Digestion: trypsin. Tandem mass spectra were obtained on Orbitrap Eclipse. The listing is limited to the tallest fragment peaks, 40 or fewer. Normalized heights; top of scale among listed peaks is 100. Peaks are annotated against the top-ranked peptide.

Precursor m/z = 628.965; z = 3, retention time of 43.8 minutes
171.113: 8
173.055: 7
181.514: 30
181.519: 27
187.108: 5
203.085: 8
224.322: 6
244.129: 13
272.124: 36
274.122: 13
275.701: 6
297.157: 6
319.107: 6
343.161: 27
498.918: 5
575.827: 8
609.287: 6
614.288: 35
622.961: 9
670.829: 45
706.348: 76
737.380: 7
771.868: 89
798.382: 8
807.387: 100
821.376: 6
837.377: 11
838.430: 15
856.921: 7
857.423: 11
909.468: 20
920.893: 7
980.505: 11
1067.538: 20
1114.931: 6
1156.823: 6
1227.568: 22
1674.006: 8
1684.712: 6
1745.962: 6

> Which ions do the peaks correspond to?
609.287: y5; 737.380: y6 +K; 838.430: y7 +T; 909.468: y8 +A; 980.505: y9 +A; 1067.538: y10 +S; 1227.568: y11 +C(+57.02); 614.288: y11 2+; 670.829: y12 2+ +I; 706.348: y13 2+ +A; 771.868: y14 2+ +M; 807.387: y15 2+ +A; 856.921: y16 2+ +V; 173.055: b2 +GD; 272.124: b3 +V; 343.161: b4 +A; 798.382: y15-H2O 2+; 244.129: a3; 622.961: parent-H2O 3+; 171.113: internal-VA; 203.085: internal-AM; 274.122: internal-IC(+57.02); 319.107: internal-C(+57.02)SA; 857.423: y16 2+ isotope

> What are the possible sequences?
GDVAMAIC(+57.02)SAATKEGFEK [secure, 99%]

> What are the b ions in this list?
b2, b3 and b4.

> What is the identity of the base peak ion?
m/z: 807.387 | Ion: y15 2+ | Description: the last 15 residues (AMAICSAATKEGFEK), charge 2+